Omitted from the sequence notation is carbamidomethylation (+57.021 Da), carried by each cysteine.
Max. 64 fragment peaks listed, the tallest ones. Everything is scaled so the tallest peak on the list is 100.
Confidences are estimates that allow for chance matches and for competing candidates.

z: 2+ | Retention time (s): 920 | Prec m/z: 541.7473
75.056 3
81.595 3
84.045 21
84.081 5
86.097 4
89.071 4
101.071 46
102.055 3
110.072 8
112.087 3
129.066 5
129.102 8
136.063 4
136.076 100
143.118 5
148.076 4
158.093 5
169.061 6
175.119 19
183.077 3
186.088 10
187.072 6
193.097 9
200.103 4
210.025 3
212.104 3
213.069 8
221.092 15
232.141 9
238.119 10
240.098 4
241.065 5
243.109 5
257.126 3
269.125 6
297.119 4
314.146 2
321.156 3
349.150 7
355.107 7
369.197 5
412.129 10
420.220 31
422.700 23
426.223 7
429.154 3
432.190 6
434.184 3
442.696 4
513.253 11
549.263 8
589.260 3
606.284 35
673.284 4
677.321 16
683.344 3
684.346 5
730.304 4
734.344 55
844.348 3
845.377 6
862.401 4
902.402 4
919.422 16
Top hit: YGQGAGEGSTR
Estimated confidence: secure
Alternatives: none found
PTMs: none | Molecular formula: C43H67N15O18 | Theoretical neutral mass: 1081.4789 Da | Error: +1.1 ppm | Bond coverage: 8 of 10 | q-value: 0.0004 | Protein: 182 kDa tankyrase-1-binding protein (TNKS1BP1, Q9C0C2) | Protein positions: 778-788 | Measured neutral mass: 1081.480 Da | Stretches of unproven order: G8-T10
Assignments: {"175.119": "y1", "420.220": "y4", "549.263": "y5", "606.284": "y6", "677.321": "y7", "734.344": "y8", "862.401": "y9", "919.422": "y10", "221.092": "b2", "349.150": "b3", "158.093": "y1-NH3", "589.260": "y6-NH3", "845.377": "y9-NH3", "422.700": "y9-H2O^2", "902.402": "y10-NH3", "193.097": "a2", "321.156": "a3", "129.066": "int. GA", "169.061": "int. GE-H2O", "186.088": "int. GQ", "187.072": "int. GE", "243.109": "int. GQG", "257.126": "int. QGA", "314.146": "int. GQGA", "84.045": "E-H2O immonium", "101.071": "Q immonium", "102.055": "E immonium", "112.087": "R-NH3 immonium", "136.076": "Y immonium"}

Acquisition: The sample was taken from Homo sapiens. Conditions of this sample: material: prostate tissue; clinical group: benign prostatic hyperplasia. Protease: trypsin. Mass spectrometer: Q Exactive. Fragmentation method: HCD.